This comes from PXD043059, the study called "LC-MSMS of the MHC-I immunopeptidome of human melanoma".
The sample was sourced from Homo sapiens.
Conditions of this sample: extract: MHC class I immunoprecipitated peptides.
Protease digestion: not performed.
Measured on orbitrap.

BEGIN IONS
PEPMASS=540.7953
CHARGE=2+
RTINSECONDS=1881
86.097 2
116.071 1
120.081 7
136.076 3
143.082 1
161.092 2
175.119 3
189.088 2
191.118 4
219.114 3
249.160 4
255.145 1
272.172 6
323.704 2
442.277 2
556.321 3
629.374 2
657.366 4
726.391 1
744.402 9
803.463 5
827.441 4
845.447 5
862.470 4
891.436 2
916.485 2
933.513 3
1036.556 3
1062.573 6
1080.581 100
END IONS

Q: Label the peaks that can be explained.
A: {"175.119": "y1", "323.704": "y5++", "862.470": "y7", "933.513": "y8", "219.114": "b2", "629.374": "y5-NH3", "845.447": "y7-NH3", "916.485": "y8-NH3", "191.118": "a2", "1080.581": "parent", "86.097": "imm. L/I", "120.081": "imm. F"}

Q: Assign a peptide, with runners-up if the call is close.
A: FASETIRTR
Probability: 0.99

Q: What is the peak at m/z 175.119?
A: The peak at m/z 175.119 belongs to y1, i.e. the last residue (R), charge 1+.

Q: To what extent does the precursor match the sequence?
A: That is an error of +3.4 ppm, since the calculated m/z is 540.7935.

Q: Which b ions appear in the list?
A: b2.

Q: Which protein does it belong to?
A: Spectrin alpha chain, non-erythrocytic 1 (SPTAN1, Q13813), residues 115 to 123.